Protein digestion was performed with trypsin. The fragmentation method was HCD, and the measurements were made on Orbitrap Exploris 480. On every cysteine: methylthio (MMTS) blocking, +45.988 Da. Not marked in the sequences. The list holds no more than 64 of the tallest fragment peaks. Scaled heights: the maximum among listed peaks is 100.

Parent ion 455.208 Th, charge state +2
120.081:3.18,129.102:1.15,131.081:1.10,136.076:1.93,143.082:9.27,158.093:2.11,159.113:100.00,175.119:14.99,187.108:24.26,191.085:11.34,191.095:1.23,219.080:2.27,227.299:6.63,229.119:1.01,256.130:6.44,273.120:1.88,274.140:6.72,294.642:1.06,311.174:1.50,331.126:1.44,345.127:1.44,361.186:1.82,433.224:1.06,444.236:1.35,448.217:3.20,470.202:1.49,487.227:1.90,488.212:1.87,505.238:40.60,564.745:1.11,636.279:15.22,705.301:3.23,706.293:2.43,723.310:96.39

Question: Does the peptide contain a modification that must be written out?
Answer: No modifications to list.

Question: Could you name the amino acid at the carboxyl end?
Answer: R = arginine.

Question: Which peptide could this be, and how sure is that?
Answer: SVSMGSADR
ID confidence: firm, 99%
Could also be: none found

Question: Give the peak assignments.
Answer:
- a2, 159.113
- y7, 723.310
- y5, 505.238
- b2, 187.108
- y6, 636.279
- y1, 175.119
- internal-SM-CO, 191.085
- b3, 274.140
- b3-H2O, 256.130
- y7-H2O, 705.301
- y4, 448.217
- internal-SM, 219.080
- y1-NH3, 158.093
- y5-H2O, 487.227
- y2-NH3, 273.120
- y5-NH3, 488.212
- y3, 361.186
- internal-GSAD, 331.126

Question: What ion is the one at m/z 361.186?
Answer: m/z 361.186: y3, the last 3 residues (ADR), charge 1+.

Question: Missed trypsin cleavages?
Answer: None present.

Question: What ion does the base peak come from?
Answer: m/z 159.113 is due to a2, that is, the first 2 residues (SV), charge 1+, minus CO.